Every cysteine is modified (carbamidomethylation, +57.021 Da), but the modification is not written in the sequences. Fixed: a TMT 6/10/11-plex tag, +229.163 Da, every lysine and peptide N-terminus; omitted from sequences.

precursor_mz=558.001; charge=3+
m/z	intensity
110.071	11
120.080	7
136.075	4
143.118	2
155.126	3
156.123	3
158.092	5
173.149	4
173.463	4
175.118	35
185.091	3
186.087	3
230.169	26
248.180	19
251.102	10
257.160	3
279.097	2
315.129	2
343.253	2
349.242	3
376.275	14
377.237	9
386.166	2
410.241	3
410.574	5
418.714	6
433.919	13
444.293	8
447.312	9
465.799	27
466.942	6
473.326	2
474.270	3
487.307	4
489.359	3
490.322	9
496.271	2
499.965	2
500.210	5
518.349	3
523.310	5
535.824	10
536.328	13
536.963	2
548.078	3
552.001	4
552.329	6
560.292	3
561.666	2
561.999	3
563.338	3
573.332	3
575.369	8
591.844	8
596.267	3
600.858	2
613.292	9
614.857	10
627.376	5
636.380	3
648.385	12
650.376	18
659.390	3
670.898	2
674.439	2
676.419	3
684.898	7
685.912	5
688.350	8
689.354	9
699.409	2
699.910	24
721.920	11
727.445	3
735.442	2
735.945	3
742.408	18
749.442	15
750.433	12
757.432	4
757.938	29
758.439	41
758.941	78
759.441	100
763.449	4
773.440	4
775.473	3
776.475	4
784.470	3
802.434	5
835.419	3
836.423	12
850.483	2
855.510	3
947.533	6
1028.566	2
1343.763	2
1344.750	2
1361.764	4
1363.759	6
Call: FLHDKEAVVR
Confidence: secure
Next best: none
Formula: C71[13C]8H128N18[15N]2O19
Explained intensity: 31%
Source protein: Deoxyhypusine hydroxylase (LIA1, G0S556)
Position in protein: 291-300
Precursor neutral mass: 1670.981 Da
Marked peaks:
ion	m/z
immonium H	110.071
immonium F	120.080
y(1)-NH3	158.092
y(1)	175.118
tag ion	230.169
y(2)-NH3	257.160
a(1)	349.242
b(1)	377.237
y(4)	444.293
y(6)^2	465.799
b(2)	490.322
y(7)^2	523.310
parent-H2O^3	552.001
parent-NH3^3	552.329
y(5)	573.332
y(8)^2	591.844
b(6)^2	614.857
b(3)	627.376
y(9)^2	648.385
b(7)^2	650.376
b(8)^2	699.910
b(4)	742.408
b(9)^2	749.442

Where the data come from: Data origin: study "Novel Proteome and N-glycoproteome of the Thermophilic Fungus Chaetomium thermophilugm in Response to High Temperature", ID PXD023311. The sample was prepared from Thermochaetoides thermophila. Conditions of this sample: strain: CGMCC 3.17990; material: mycelium; medium: CCM medium; time: 3 days growth; temperature: 30, 50 and 55 °C mixed in one TMT set; fraction: 12. The digest was prepared with trypsin. Spectra were recorded on Q Exactive Plus using HCD fragmentation.